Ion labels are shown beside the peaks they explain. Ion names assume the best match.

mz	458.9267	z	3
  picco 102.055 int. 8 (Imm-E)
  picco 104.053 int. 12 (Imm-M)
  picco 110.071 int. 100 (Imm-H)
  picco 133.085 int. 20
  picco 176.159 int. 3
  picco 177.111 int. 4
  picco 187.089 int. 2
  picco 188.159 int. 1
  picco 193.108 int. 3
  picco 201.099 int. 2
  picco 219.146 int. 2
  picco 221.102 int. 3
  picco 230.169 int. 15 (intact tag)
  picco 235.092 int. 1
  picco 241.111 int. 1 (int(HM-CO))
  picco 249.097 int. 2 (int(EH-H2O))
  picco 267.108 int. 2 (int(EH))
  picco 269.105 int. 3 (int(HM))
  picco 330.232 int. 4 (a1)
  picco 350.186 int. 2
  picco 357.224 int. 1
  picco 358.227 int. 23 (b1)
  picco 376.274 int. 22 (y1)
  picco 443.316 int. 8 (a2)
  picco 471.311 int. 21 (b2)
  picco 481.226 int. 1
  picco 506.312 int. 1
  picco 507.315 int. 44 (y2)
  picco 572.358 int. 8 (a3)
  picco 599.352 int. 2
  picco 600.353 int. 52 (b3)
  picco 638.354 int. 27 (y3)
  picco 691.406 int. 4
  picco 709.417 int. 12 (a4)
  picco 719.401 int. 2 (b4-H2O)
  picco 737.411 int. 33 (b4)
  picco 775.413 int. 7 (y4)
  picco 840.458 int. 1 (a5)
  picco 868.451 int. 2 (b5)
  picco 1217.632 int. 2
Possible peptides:
#1 [TMT6plex]-QIEHMMK[TMT6plex] (0.99)
Mods: a TMT 6/10/11-plex tag on the N-terminus and a TMT 6/10/11-plex tag on K7
Precursor mass error: +1.3 ppm
Intensity explained: 88%
Bonds covered: 6 of 6
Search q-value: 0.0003
From protein: V-type proton ATPase subunit E (NEMVEDRAFT_v1g237075, A7SAS6)
Residues: 11-17
Organism: Nematostella vectensis
Measured neutral mass: 1373.758 Da
Order not shown by the fragments: none

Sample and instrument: The sample is from Nematostella vectensis. Recorded for this sample: material: decellularized mesoglea (extracellular matrix). The digestion used trypsin. The instrument was Q Exactive.